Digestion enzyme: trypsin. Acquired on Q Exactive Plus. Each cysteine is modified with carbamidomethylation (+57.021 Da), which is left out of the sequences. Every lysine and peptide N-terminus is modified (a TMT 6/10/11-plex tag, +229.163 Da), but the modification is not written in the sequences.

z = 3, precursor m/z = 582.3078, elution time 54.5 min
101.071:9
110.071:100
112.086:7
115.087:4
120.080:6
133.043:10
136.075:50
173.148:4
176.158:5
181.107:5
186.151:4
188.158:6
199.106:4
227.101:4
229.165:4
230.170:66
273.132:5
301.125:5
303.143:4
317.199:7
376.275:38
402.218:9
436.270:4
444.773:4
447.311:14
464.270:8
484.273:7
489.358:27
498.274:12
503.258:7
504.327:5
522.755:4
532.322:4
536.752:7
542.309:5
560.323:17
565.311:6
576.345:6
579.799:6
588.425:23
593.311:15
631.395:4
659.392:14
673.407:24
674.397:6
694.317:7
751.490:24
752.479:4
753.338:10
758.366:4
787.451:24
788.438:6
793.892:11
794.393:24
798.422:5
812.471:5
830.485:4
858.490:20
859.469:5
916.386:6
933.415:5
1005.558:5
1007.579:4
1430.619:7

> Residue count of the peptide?
It has 10 residues.

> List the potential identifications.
{"SFECYRPEAK": "very strong, 99%"}

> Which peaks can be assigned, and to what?
376.275	y1
447.311	y2
576.345	y3
673.407	y4
317.199	b1
464.270	b2
593.311	b3
753.338	b4
536.752	b6^2
812.471	y5-NH3
436.270	a2
565.311	a3
112.086	immonium R-NH3
120.080	immonium F
133.043	immonium C(cam)
136.075	immonium Y
230.170	tag ion
Apparently also in the isolation window: TQTVQAHYVLK/3 at m/z 582.68, with y2 489.358, b3 560.323, y3 588.425, b4 659.392, y4 751.490, b5 787.451, b6 858.490